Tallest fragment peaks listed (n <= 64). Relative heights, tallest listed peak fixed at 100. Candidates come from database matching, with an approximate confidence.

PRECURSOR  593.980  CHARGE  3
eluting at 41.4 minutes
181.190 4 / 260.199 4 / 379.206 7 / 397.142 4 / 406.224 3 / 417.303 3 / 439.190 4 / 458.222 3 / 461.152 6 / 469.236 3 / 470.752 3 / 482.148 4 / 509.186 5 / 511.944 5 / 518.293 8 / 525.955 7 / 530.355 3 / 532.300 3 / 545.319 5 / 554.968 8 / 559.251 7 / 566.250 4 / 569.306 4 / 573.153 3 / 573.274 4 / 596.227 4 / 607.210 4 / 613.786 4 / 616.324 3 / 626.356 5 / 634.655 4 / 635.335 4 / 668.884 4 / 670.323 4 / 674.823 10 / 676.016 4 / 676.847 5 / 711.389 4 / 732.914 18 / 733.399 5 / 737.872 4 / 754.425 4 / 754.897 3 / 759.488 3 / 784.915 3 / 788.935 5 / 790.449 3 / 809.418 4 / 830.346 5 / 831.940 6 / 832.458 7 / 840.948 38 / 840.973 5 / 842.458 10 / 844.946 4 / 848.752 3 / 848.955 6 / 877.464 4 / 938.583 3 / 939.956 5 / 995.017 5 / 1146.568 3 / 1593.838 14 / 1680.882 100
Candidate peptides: {"VSEEDYVKAIKEEIK": "70%", "anything else": "30%"}
Measured neutral mass: 1778.918 Da
Assigned peaks: y2 at 260.199 | internal SEED at 461.152 | y4 at 518.293 | y12++ at 732.914 | y14-H2O++ at 831.940 | y14++ at 840.948 | y13 at 1593.838 | y14 at 1680.882

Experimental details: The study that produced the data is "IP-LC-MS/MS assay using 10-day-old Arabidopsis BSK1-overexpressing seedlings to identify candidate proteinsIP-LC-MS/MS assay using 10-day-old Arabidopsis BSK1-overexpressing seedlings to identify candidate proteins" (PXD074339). Taxonomy: Arabidopsis thaliana. Digested with trypsin. Tandem mass spectra were obtained on timsTOF Pro by means of CID fragmentation.